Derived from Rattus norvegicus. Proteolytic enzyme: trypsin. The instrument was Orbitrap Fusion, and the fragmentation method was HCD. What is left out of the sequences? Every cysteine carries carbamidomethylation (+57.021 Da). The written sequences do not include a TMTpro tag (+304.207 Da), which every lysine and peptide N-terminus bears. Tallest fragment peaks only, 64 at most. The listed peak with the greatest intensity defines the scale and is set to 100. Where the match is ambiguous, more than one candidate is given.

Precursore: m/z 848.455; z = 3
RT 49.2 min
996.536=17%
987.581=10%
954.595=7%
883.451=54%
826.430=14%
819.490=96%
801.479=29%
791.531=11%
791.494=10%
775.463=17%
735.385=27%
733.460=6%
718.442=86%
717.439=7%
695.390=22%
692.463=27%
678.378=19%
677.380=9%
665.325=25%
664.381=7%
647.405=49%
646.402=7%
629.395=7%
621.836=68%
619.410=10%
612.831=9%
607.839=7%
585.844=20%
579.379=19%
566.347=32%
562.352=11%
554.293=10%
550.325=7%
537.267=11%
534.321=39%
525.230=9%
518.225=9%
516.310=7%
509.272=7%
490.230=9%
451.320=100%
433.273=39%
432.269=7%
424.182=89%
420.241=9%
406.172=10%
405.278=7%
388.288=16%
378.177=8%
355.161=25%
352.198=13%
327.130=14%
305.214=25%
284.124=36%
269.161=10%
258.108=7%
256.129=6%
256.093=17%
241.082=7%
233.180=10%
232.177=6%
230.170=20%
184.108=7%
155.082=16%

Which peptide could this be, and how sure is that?
QTLATPAM(+15.99)GDIQIGMEDK - 0.90

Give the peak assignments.
305.214 is intact tag | 405.278 is a1 | 433.273 is b1 | 451.320 is y1 | 516.310 is b2-18 | 534.321 is b2 | 554.293 is y7-17^2+ | 566.347 is y2 | 619.410 is a3 | 629.395 is b3-18 | 647.405 is b3 | 677.380 is y3-18 | 695.390 is y3 | 718.442 is b4 | 791.494 is a5 | 801.479 is b5-18 | 819.490 is b5 | 826.430 is y4 | 883.451 is y5 | 987.581 is b7 | 996.536 is y6

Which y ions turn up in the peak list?
y1, y2, y3, y4, y5 and y6.